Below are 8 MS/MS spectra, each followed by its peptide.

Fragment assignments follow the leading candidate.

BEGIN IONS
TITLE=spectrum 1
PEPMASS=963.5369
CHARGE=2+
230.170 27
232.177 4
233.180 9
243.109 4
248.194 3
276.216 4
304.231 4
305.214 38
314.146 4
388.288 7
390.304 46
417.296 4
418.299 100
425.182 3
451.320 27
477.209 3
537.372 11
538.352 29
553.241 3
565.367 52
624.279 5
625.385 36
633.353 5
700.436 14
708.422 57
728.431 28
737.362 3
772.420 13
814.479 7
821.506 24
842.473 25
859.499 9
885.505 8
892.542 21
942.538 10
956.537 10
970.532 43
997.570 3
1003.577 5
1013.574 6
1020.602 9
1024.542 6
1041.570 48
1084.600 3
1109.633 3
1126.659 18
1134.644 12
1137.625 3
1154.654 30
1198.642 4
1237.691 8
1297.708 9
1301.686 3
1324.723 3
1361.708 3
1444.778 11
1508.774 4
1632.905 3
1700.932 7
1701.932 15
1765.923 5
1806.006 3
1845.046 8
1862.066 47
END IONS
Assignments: 243.11 -> internal NQ, 305.21 -> tag ion, 314.15 -> internal NQA, 390.30 -> a1, 418.30 -> b1, 425.18 -> internal FYN, 451.32 -> y1, 477.21 -> internal YNQA, 537.37 -> a2, 538.35 -> y2, 553.24 -> internal FYNQ, 565.37 -> b2, 625.39 -> y3, 700.44 -> a3, 708.42 -> y4-CH4SO, 728.43 -> b3, 772.42 -> y4, 814.48 -> a4, 821.51 -> y5-CH4SO, 842.47 -> b4, 885.51 -> y5, 892.54 -> y6-CH4SO, 942.54 -> a5, 956.54 -> y6, 970.53 -> b5, 1013.57 -> a6, 1020.60 -> y7-CH4SO, 1024.54 -> b6-NH3, 1041.57 -> b6, 1084.60 -> y7, 1126.66 -> a7, 1134.64 -> y8-CH4SO, 1137.63 -> b7-NH3, 1154.65 -> b7, 1198.64 -> y8, 1237.69 -> b8-CH4SO, 1297.71 -> y9-CH4SO, 1301.69 -> b8, 1324.72 -> b9-CH4SO, 1361.71 -> y9, 1444.78 -> y10-CH4SO, 1508.77 -> y10
ID: (tmtpro)-IFYNQAIM(ox)SSK(tmtpro) (confidence 99%)
Molecular formula: C75[13C]14H142N16[15N]4O24S
Calculated mass: 1925.0578 Da
Precursor mass error: +0.8 ppm
Precursor neutral mass: 1925.059 Da

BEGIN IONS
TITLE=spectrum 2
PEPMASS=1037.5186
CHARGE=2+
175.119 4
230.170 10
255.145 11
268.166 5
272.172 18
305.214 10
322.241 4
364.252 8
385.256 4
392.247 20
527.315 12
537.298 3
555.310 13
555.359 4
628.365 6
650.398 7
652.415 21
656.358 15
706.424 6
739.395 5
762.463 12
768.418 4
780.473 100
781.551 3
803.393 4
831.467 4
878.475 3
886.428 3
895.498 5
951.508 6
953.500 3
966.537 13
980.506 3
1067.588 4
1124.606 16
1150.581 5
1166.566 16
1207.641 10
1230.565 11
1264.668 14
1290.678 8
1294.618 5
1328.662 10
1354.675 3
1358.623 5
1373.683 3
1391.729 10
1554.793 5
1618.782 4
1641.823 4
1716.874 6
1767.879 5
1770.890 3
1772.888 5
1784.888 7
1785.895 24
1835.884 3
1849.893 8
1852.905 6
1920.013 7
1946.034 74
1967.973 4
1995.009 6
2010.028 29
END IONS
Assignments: 175.12 -> y1, 255.15 -> y2-NH3, 268.17 -> internal PGL, 272.17 -> y2, 305.21 -> tag ion, 364.25 -> a1, 385.26 -> y3, 392.25 -> b1, 527.32 -> a2, 537.30 -> b2-H2O, 555.31 -> b2, 555.36 -> y5, 628.37 -> a3, 652.42 -> y6, 656.36 -> b3, 739.40 -> b4-CH4SO, 780.47 -> y7, 803.39 -> b4, 878.48 -> y8-NH3, 886.43 -> b5-CH4SO, 895.50 -> y8, 966.54 -> y9, 1067.59 -> y10, 1124.61 -> y11, 1207.64 -> y12-CH4SO, 1230.57 -> b9-CH4SO, 1354.68 -> y13-CH4SO, 1358.62 -> b10-CH4SO, 1618.78 -> y15-CH4SO
ID: (tmtpro)-SYTM(ox)M(ox)GTADQPGLIPR (confidence 99%)
Molecular formula: C82[13C]7H145N21[15N]2O29S2
Calculated mass: 2073.0196 Da
Precursor mass error: +1.5 ppm
Precursor neutral mass: 2073.023 Da

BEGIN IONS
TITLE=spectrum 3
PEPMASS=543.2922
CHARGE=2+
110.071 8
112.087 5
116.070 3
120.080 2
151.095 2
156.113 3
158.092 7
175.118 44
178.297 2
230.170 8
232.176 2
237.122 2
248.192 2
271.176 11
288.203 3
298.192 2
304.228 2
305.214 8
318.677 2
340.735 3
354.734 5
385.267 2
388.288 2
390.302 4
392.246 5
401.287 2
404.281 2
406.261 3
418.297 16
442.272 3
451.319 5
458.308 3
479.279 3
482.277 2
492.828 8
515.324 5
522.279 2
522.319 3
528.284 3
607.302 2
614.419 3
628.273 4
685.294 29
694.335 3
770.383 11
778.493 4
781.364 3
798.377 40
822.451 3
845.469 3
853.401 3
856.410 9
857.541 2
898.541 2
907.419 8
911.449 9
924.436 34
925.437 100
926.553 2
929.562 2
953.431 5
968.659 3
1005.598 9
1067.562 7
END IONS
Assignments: 112.09 -> imm. R-NH3, 158.09 -> y1-NH3, 175.12 -> y1, 271.18 -> y2-NH3, 288.20 -> y2, 305.21 -> tag ion, 392.25 -> b1, 401.29 -> y3, 458.31 -> y4, 479.28 -> b2, 607.30 -> y5, 628.27 -> b3, 685.29 -> b4, 694.34 -> y6, 770.38 -> a5, 798.38 -> b5
ID: [+304.2071]-SSC[+45.9877]GLLR (confidence 90%)
Precursor neutral mass: 1084.570 Da

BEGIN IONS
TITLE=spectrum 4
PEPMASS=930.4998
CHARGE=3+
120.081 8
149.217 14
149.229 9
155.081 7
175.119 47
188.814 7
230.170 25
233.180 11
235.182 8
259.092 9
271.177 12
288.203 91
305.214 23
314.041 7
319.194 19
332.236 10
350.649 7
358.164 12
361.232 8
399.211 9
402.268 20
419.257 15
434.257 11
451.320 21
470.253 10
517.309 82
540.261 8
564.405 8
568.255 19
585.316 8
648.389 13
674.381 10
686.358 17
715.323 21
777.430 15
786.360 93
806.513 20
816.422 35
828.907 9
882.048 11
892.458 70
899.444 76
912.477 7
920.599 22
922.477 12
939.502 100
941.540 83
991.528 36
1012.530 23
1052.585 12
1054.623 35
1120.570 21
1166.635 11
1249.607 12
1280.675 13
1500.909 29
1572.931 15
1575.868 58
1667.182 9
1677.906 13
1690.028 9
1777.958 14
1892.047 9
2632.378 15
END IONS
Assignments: 120.08 -> imm. F, 175.12 -> y1, 271.18 -> y2-NH3, 288.20 -> y2, 305.21 -> tag ion, 419.26 -> b1, 517.31 -> y4, 540.26 -> a2, 568.26 -> b2, 715.32 -> b3, 786.36 -> b4, 816.42 -> y7, 899.44 -> b5, 1012.53 -> b6, 1575.87 -> y11, 1777.96 -> y13
ID: [+304.2071]-NC[+45.9877]FALLTTPETK[+304.2071]PSDTQIR (confidence 90%)
Precursor neutral mass: 2788.478 Da

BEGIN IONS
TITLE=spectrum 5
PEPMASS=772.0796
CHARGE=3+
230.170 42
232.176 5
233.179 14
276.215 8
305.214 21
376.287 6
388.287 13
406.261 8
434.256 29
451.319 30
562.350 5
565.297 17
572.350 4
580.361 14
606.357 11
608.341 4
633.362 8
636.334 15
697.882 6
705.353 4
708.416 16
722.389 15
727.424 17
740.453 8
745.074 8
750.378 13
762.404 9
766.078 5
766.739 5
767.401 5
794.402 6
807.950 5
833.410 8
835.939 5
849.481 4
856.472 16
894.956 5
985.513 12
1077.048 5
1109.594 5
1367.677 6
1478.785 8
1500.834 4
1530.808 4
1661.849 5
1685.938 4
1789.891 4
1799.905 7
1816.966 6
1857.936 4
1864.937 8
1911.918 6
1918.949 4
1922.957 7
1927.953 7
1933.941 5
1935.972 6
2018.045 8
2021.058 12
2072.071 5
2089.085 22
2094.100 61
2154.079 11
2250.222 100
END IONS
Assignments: 305.21 -> tag ion, 406.26 -> a1, 434.26 -> b1, 451.32 -> y1, 562.35 -> y2-H2O, 565.30 -> b2, 580.36 -> y2, 608.34 -> a3, 636.33 -> b3, 727.42 -> y3, 750.38 -> b4, 766.08 -> prec-H2O^3, 794.40 -> b8^2, 833.41 -> b5-CH4SO, 856.47 -> y4, 985.51 -> y5, 1685.94 -> y9-CH4SO, 1799.91 -> b10-CH4SO, 1816.97 -> y10-CH4SO
ID: (tmtpro)-EMANM(ox)K(tmtpro)EEFEK(tmtpro) (confidence 99%)
Molecular formula: C82[13C]21H167N17[15N]6O31S2
Calculated mass: 2313.2166 Da
Precursor mass error: +0.1 ppm
Precursor neutral mass: 2313.217 Da

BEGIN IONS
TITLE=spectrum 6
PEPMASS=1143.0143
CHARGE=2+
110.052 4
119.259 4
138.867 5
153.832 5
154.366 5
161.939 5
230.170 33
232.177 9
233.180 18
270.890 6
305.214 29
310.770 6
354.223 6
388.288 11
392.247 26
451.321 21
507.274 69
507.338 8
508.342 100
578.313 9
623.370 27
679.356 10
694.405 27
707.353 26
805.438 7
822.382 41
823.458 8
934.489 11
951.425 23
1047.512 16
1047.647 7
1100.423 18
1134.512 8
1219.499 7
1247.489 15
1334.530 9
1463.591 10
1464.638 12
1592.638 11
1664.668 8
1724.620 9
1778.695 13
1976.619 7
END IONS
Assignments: 305.21 -> tag ion, 392.25 -> b1, 451.32 -> y1, 507.27 -> b2, 508.34 -> y2, 578.31 -> b3, 623.37 -> y3, 679.36 -> a4, 694.41 -> y4, 707.35 -> b4, 805.44 -> y5-H2O, 822.38 -> b5, 823.46 -> y5, 934.49 -> y6-NH3, 951.43 -> b6, 1100.42 -> b7, 1134.51 -> prec-NH3^2, 1219.50 -> a8, 1247.49 -> b8, 1334.53 -> b9
ID: [+304.2071]-SDAEDEC[+45.9877]FSQEADGK[+304.2071] (confidence 90%)
Precursor neutral mass: 2284.014 Da

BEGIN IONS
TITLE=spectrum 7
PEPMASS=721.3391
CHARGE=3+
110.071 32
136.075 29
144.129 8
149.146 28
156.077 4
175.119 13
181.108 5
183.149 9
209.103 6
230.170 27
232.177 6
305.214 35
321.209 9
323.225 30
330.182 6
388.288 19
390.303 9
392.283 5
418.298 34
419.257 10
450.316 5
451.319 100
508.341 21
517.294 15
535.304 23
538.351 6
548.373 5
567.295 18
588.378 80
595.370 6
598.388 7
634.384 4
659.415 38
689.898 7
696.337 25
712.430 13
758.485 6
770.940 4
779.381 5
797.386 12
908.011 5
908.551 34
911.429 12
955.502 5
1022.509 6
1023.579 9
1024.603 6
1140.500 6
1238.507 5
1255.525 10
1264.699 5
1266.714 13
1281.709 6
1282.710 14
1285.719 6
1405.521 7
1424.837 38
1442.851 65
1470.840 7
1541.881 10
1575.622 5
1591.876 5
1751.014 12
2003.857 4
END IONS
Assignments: 110.07 -> imm. H, 305.21 -> tag ion, 390.30 -> a1, 418.30 -> b1, 451.32 -> y1, 567.30 -> b2, 588.38 -> y2, 659.42 -> y3, 696.34 -> b3, 758.49 -> y4, 779.38 -> b4-H2O, 797.39 -> b4, 911.43 -> b5, 1022.51 -> y6, 1140.50 -> b7, 1238.51 -> b8-NH3, 1255.53 -> b8
ID: [+304.2071]-LC[+45.9877]ETNNDDC[+45.9877]VAHK[+304.2071] (confidence 90%)
Precursor neutral mass: 2160.995 Da

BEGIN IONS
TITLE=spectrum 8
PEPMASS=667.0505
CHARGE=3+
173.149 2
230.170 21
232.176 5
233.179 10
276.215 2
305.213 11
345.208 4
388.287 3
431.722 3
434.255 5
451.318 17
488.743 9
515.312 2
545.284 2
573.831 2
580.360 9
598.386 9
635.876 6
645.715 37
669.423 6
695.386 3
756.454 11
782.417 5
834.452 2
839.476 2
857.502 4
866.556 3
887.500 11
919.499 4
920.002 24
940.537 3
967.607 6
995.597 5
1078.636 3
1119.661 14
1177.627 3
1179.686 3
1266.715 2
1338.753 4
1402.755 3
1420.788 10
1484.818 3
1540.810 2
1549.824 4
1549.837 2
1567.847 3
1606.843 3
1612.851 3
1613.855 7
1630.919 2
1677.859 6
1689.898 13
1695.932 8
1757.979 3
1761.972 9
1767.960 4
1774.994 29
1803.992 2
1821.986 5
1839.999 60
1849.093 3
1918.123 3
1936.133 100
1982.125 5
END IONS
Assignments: 305.21 -> tag ion, 434.26 -> b1, 451.32 -> y1, 598.39 -> y2, 645.72 -> prec-CH4SO^3, 669.42 -> y3, 756.45 -> y4, 857.50 -> y5, 866.56 -> b2, 940.54 -> y6-CH4SO, 967.61 -> a3, 995.60 -> b3, 1078.64 -> b4-CH4SO, 1179.69 -> b5-CH4SO, 1266.72 -> b6-CH4SO, 1484.82 -> b8-CH4SO
ID: (tmtpro)-EK(tmtpro)EM(ox)TSAFK(tmtpro) (confidence 90%)
Molecular formula: C70[13C]21H150N14[15N]6O26S
Calculated mass: 1998.1277 Da
Precursor mass error: +1.0 ppm
Precursor neutral mass: 1998.130 Da

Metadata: organism=Mus musculus. The enzyme used for digestion was trypsin. These spectra were measured on Orbitrap Fusion Lumos.